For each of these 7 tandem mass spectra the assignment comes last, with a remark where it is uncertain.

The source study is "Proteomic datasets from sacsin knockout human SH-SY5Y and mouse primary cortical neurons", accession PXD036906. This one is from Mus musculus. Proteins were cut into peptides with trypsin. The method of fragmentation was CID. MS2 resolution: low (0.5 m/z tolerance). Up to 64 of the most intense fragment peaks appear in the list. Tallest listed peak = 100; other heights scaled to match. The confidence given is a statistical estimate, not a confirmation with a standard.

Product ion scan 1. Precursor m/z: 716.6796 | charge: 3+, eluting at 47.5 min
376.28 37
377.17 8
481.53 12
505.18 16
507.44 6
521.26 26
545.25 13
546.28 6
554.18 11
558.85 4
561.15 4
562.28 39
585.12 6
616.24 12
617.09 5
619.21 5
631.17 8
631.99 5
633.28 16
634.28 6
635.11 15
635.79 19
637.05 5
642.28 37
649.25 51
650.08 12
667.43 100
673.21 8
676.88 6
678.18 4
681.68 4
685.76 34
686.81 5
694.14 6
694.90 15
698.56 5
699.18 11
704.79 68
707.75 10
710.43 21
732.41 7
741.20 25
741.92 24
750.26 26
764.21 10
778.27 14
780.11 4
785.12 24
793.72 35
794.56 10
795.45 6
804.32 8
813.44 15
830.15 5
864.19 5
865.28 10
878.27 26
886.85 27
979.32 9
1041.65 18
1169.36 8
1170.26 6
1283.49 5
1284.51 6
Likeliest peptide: (+229.16)-NYQQN(+0.98)YQNSESGEK(+229.16)
Match confidence: possible
Other contenders: (+229.16)-NYQQ(+0.98)NYQNSESGEK(+229.16) (unlikely); (+229.16)-N(+0.98)YQQNYQNSESGEK(+229.16) (unlikely); (+229.16)-NYQ(+0.98)QNYQNSESGEK(+229.16) (unlikely)
From protein: Y-box-binding protein 1 (Ybx1, P62960)
Explained peaks for the first candidate:
376.28 37 y(1)+
377.17 8 y(1)+ M+1
481.53 12 none
505.18 16 y(2)+
507.44 6 none
521.26 26 b(6)++
545.25 13 y(3)-NH3+ or y(8)-H2O++
546.28 6 none
554.18 11 y(8)++
558.85 4 none
561.15 4 none
562.28 39 y(3)+
585.12 6 b(7)++
616.24 12 none
617.09 5 none
619.21 5 none
631.17 8 y(4)-H2O+
631.99 5 none
633.28 16 b(8)-H2O++
634.28 6 none
635.11 15 b(3)+
635.79 19 y(9)++
637.05 5 none
642.28 37 b(8)++
649.25 51 y(4)+
650.08 12 y(4)+ M+1
667.43 100 none
673.21 8 none
676.88 6 b(9)-H2O++
678.18 4 none
681.68 4 none
685.76 34 b(9)++
686.81 5 none
694.14 6 none
694.90 15 none
698.56 5 none
699.18 11 none
704.79 68 none
707.75 10 none
710.43 21 none
732.41 7 none
741.20 25 b(10)-H2O++
741.92 24 none
750.26 26 b(10)++
764.21 10 none
778.27 14 y(5)+
780.11 4 none
785.12 24 none
793.72 35 b(11)++
794.56 10 none
795.45 6 none
804.32 8 none
813.44 15 b(12)-H2O++
830.15 5 none
864.19 5 none
865.28 10 y(6)+
878.27 26 b(5)+
886.85 27 b(13)++
979.32 9 y(7)+
1041.65 18 none
1169.36 8 b(7)+
1170.26 6 b(7)+ M+1
1283.49 5 b(8)+
1284.51 6 none

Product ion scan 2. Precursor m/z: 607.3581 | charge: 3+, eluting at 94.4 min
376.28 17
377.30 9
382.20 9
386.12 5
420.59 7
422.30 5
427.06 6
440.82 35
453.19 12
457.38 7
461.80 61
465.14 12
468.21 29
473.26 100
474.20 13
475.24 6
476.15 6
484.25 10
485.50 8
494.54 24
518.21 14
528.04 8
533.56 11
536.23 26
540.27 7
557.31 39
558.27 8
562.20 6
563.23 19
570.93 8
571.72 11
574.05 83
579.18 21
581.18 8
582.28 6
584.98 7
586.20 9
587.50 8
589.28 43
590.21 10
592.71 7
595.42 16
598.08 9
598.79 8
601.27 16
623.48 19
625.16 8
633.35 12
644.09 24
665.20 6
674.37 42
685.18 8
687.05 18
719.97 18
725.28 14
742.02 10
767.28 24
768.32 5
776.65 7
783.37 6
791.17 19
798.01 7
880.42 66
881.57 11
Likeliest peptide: (+229.16)-TIIPLISQC(+47.98)TPK(+229.16)
Match confidence: probable
From protein: Malate dehydrogenase, mitochondrial (Mdh2, P08249)
Explained peaks:
376.28 17 y(1)+
377.30 9 none
382.20 9 none
386.12 5 none
420.59 7 none
422.30 5 none
427.06 6 none
440.82 35 b(6)++
453.19 12 none
457.38 7 none
461.80 61 none
465.14 12 none
468.21 29 none
473.26 100 y(2)+
474.20 13 y(2)+ M+1
475.24 6 none
476.15 6 none
484.25 10 b(7)++
485.50 8 none
494.54 24 none
518.21 14 none
528.04 8 none
533.56 11 none
536.23 26 none
540.27 7 none
557.31 39 b(3)+
558.27 8 b(3)+ M+1
562.20 6 none
563.23 19 none
570.93 8 none
571.72 11 none
574.05 83 y(3)+
579.18 21 none
581.18 8 none
582.28 6 none
584.98 7 none
586.20 9 none
587.50 8 none
589.28 43 none
590.21 10 none
592.71 7 none
595.42 16 none
598.08 9 none
598.79 8 none
601.27 16 none
623.48 19 none
625.16 8 none
633.35 12 none
644.09 24 none
665.20 6 none
674.37 42 b(10)++
685.18 8 none
687.05 18 none
719.97 18 none
725.28 14 y(4)+
742.02 10 none
767.28 24 none
768.32 5 none
776.65 7 none
783.37 6 none
791.17 19 none
798.01 7 none
880.42 66 b(6)+
881.57 11 b(6)+ M+1

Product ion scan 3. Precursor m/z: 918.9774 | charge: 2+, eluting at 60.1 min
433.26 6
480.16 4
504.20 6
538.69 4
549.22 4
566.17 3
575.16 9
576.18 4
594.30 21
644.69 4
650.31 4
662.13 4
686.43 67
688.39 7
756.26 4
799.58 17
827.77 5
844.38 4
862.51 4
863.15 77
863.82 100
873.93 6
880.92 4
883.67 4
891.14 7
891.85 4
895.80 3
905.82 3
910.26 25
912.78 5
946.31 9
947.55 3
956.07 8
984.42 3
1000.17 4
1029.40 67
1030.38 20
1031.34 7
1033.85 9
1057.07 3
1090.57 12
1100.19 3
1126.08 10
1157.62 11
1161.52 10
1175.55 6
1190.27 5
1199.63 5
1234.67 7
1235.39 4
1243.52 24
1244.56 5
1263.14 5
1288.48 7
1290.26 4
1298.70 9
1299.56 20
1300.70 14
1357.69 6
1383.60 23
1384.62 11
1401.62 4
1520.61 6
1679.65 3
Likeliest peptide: (+229.16)-SYNPAENAVLLC(+57.02)TR
Match confidence: confident
From protein: Coatomer subunit alpha (Copa, Q8CIE6)
Explained peaks:
433.26 6 none
480.16 4 b(2)+
504.20 6 none
538.69 4 none
549.22 4 y(4)+
566.17 3 a(3)+
575.16 9 none
576.18 4 none
594.30 21 b(3)+
644.69 4 none
650.31 4 none
662.13 4 y(5)+
686.43 67 none
688.39 7 none
756.26 4 none
799.58 17 none
827.77 5 none
844.38 4 none
862.51 4 none
863.15 77 a(6)+
863.82 100 none
873.93 6 none
880.92 4 none
883.67 4 none
891.14 7 b(6)+
891.85 4 none
895.80 3 none
905.82 3 none
910.26 25 none
912.78 5 none
946.31 9 y(8)+
947.55 3 none
956.07 8 none
984.42 3 none
1000.17 4 none
1029.40 67 none
1030.38 20 none
1031.34 7 none
1033.85 9 none
1057.07 3 none
1090.57 12 none
1100.19 3 none
1126.08 10 none
1157.62 11 b(9)-H2O+
1161.52 10 none
1175.55 6 b(9)+
1190.27 5 none
1199.63 5 none
1234.67 7 none
1235.39 4 none
1243.52 24 y(11)+
1244.56 5 y(11)+ M+1
1263.14 5 none
1288.48 7 b(10)+
1290.26 4 none
1298.70 9 none
1299.56 20 none
1300.70 14 none
1357.69 6 y(12)+
1383.60 23 b(11)-H2O+
1384.62 11 none
1401.62 4 b(11)+
1520.61 6 y(13)+
1679.65 3 none

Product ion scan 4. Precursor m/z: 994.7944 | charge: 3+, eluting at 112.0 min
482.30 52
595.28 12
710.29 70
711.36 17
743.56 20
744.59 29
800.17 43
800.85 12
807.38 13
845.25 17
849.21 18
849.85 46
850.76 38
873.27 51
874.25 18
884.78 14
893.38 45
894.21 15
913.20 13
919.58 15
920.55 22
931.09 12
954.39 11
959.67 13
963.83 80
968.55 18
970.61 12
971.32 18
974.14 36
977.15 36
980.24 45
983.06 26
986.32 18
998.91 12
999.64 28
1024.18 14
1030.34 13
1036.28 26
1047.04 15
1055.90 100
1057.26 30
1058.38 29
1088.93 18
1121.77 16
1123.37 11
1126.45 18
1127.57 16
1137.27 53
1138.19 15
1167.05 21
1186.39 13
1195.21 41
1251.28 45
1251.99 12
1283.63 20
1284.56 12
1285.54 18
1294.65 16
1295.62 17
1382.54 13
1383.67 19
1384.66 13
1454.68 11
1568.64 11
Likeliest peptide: (+229.16)-LVENTDETYC(+57.02)IDNEALYDIC(+57.02)FR
Match confidence: probable
Explained peaks:
482.30 52 y(3)+
595.28 12 y(4)+
710.29 70 y(5)+
711.36 17 y(5)+ M+1
743.56 20 none
744.59 29 none
800.17 43 none
800.85 12 none
807.38 13 none
845.25 17 y(13)++
849.21 18 none
849.85 46 none
850.76 38 none
873.27 51 y(6)+
874.25 18 y(6)+ M+1
884.78 14 none
893.38 45 none
894.21 15 none
913.20 13 none
919.58 15 none
920.55 22 none
931.09 12 none
954.39 11 b(14)-H2O++
959.67 13 none
963.83 80 b(14)++
968.55 18 none
970.61 12 none
971.32 18 none
974.14 36 none
977.15 36 y(15)++
980.24 45 none
983.06 26 none
986.32 18 y(7)+
998.91 12 b(15)++
999.64 28 none
1024.18 14 none
1030.34 13 b(7)+
1036.28 26 none
1047.04 15 none
1055.90 100 b(16)++
1057.26 30 y(8)+
1058.38 29 none
1088.93 18 none
1121.77 16 none
1123.37 11 none
1126.45 18 none
1127.57 16 none
1137.27 53 b(17)++
1138.19 15 none
1167.05 21 none
1186.39 13 y(9)+
1195.21 41 none
1251.28 45 b(19)++
1251.99 12 none
1283.63 20 none
1284.56 12 none
1285.54 18 none
1294.65 16 b(9)+
1295.62 17 none
1382.54 13 none
1383.67 19 none
1384.66 13 none
1454.68 11 b(10)+
1568.64 11 none

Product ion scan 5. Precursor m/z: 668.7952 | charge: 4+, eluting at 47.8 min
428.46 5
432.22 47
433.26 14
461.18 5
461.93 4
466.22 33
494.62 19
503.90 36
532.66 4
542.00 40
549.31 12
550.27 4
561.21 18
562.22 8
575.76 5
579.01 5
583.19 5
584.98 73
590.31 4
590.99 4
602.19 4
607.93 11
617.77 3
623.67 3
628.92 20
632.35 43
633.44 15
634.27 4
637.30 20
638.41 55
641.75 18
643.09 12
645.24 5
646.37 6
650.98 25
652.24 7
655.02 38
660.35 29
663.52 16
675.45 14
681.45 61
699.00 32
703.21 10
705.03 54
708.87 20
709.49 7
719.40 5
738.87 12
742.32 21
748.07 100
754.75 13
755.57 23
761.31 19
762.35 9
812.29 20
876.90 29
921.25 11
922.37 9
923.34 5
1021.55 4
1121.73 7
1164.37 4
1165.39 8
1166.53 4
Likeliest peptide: (+229.16)-GFN(+0.98)GIHC(+57.02)QHNINEC(+57.02)EAEPC(+57.02)R
Match confidence: probable
From protein: EGF-like repeat and discoidin I-like domain-containing protein 3 (Edil3, O35474)
Explained peaks:
428.46 5 none
432.22 47 y(3)+
433.26 14 y(3)+ M+1
461.18 5 y(7)++
461.93 4 none
466.22 33 b(10)+++
494.62 19 none
503.90 36 b(11)+++
532.66 4 none
542.00 40 b(12)+++
549.31 12 b(3)+
550.27 4 b(3)+ M+1
561.21 18 y(4)+
562.22 8 y(4)+ M+1
575.76 5 none
579.01 5 none
583.19 5 none
584.98 73 b(13)+++
590.31 4 none
590.99 4 none
602.19 4 none
607.93 11 none
617.77 3 none
623.67 3 none
628.92 20 none
632.35 43 y(5)+
633.44 15 y(5)+ M+1
634.27 4 none
637.30 20 none
638.41 55 none
641.75 18 none
643.09 12 none
645.24 5 none
646.37 6 none
650.98 25 none
652.24 7 none
655.02 38 none
660.35 29 none
663.52 16 none
675.45 14 none
681.45 61 none
699.00 32 none
703.21 10 none
705.03 54 b(16)+++
708.87 20 y(17)+++
709.49 7 none
719.40 5 b(5)+
738.87 12 none
742.32 21 none
748.07 100 b(17)+++
754.75 13 b(11)++
755.57 23 none
761.31 19 y(6)+
762.35 9 y(6)+ M+1
812.29 20 b(12)++
876.90 29 b(13)++
921.25 11 y(7)+
922.37 9 none
923.34 5 none
1021.55 4 none
1121.73 7 none
1164.37 4 y(9)+
1165.39 8 none
1166.53 4 none

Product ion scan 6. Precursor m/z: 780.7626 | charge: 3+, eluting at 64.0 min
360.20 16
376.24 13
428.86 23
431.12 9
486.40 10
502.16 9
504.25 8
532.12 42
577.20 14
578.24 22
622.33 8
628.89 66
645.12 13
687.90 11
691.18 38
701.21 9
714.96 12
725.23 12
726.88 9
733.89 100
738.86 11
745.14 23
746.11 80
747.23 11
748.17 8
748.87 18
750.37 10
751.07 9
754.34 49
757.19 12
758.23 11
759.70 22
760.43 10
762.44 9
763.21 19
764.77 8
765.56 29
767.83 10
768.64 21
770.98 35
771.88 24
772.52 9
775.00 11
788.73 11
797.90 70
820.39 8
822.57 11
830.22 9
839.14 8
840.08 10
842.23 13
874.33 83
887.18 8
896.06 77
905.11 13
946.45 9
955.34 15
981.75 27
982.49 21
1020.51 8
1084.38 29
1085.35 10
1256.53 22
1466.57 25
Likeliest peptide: (+229.16)-ASNVSSVPLPAENVTITAGQR
Match confidence: confident
Explained peaks:
360.20 16 y(3)+ or a(2)+
376.24 13 none
428.86 23 none
431.12 9 y(4)+
486.40 10 none
502.16 9 b(3)+
504.25 8 none
532.12 42 y(5)+
577.20 14 none
578.24 22 none
622.33 8 none
628.89 66 y(12)++
645.12 13 y(6)+
687.90 11 none
691.18 38 b(12)++
701.21 9 none
714.96 12 none
725.23 12 none
726.88 9 none
733.89 100 y(14)++
738.86 11 none
745.14 23 none
746.11 80 y(7)+
747.23 11 y(7)+ M+1
748.17 8 none
748.87 18 none
750.37 10 none
751.07 9 none
754.34 49 none
757.19 12 b(6)-H2O+
758.23 11 none
759.70 22 none
760.43 10 none
762.44 9 none
763.21 19 none
764.77 8 none
765.56 29 none
767.83 10 none
768.64 21 none
770.98 35 none
771.88 24 none
772.52 9 none
775.00 11 none
788.73 11 none
797.90 70 b(14)++
820.39 8 none
822.57 11 none
830.22 9 none
839.14 8 none
840.08 10 none
842.23 13 none
874.33 83 b(7)+
887.18 8 none
896.06 77 b(16)-H2O++
905.11 13 b(16)++
946.45 9 b(17)-H2O++
955.34 15 b(17)++
981.75 27 none
982.49 21 none
1020.51 8 y(20)++
1084.38 29 b(9)+
1085.35 10 b(9)+ M+1
1256.53 22 y(12)+
1466.57 25 y(14)+

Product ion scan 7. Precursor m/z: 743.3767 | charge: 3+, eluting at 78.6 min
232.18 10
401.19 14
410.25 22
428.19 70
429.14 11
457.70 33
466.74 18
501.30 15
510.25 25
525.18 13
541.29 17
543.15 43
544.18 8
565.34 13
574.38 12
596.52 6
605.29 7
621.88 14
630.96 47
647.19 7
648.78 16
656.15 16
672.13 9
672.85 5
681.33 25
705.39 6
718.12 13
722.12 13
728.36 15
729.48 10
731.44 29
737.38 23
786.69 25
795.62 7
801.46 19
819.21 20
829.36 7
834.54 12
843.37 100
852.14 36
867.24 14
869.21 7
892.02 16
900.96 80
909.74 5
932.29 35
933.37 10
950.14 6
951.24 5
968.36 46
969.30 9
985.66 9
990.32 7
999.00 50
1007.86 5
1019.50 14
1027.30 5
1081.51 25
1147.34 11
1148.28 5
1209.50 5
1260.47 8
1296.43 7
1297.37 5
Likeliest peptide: (+229.16)-AC(+57.02)ADATLSQITN(-17.03)NIDPVGR
Match confidence: possible
Other contenders: (+229.16)-AC(+57.02)ADATLSQITNN(-17.03)IDPVGR (unlikely)
Explained peaks for the first candidate:
232.18 10 y(2)+
401.19 14 none
410.25 22 b(6)++ or y(4)-H2O+
428.19 70 y(4)+
429.14 11 y(4)+ M+1
457.70 33 none
466.74 18 b(7)++
501.30 15 none
510.25 25 b(8)++
525.18 13 y(5)-H2O+
541.29 17 y(10)++
543.15 43 y(5)+
544.18 8 y(5)+ M+1
565.34 13 b(9)-H2O++
574.38 12 b(9)++
596.52 6 none
605.29 7 y(11)++
621.88 14 b(10)-H2O++
630.96 47 b(10)++
647.19 7 b(4)+
648.78 16 y(12)++
656.15 16 y(6)+
672.13 9 b(11)-H2O++
672.85 5 none
681.33 25 b(11)++
705.39 6 y(13)++
718.12 13 b(5)+
722.12 13 none
728.36 15 none
729.48 10 none
731.44 29 none
737.38 23 prec-H2O+++
786.69 25 b(13)++
795.62 7 none
801.46 19 none
819.21 20 b(6)+
829.36 7 none
834.54 12 b(14)-H2O++
843.37 100 b(14)++
852.14 36 none
867.24 14 y(8)+
869.21 7 none
892.02 16 b(15)-H2O++
900.96 80 b(15)++
909.74 5 none
932.29 35 b(7)+
933.37 10 b(7)+ M+1
950.14 6 none
951.24 5 none
968.36 46 y(9)+
969.30 9 y(9)+ M+1
985.66 9 none
990.32 7 none
999.00 50 b(17)++
1007.86 5 none
1019.50 14 b(8)+
1027.30 5 b(18)++
1081.51 25 y(10)+
1147.34 11 b(9)+
1148.28 5 b(9)+ M+1
1209.50 5 y(11)+
1260.47 8 b(10)+
1296.43 7 y(12)+
1297.37 5 y(12)+ M+1